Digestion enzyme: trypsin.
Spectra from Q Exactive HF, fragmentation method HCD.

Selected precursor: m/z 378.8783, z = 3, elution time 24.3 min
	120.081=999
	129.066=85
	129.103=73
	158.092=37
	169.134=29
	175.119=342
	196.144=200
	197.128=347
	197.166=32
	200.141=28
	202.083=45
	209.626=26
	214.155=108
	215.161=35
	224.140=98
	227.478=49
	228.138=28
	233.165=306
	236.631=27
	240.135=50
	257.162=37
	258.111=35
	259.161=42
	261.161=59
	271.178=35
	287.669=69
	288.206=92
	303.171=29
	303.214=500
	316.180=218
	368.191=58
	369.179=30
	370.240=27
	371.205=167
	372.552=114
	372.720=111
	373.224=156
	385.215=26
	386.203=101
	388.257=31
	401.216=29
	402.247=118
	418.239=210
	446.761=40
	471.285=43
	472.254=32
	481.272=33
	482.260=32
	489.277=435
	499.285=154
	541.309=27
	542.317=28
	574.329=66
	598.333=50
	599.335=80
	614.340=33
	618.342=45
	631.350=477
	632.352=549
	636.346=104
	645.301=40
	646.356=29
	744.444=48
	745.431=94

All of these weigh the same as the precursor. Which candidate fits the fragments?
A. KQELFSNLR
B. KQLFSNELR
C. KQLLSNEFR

Best fit: A

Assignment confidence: 99%
Matched peaks: 120.081: b2-H2O++; 158.092: y1-NH3+; 175.119: y1+; 236.631: y4-NH3++; 240.135: b2-NH3+; 257.162: b2+; 271.178: y2-NH3+; 288.206: y2+; 368.191: b3-H2O+; 369.179: b3-NH3+; 385.215: y3-NH3+; 386.203: b3+; 402.247: y3+; 472.254: y4-NH3+; 481.272: b4-H2O+; 482.260: b4-NH3+; 489.277: y4+; 499.285: b4+; 618.342: y5-H2O+; 636.346: y5+; 646.356: b5+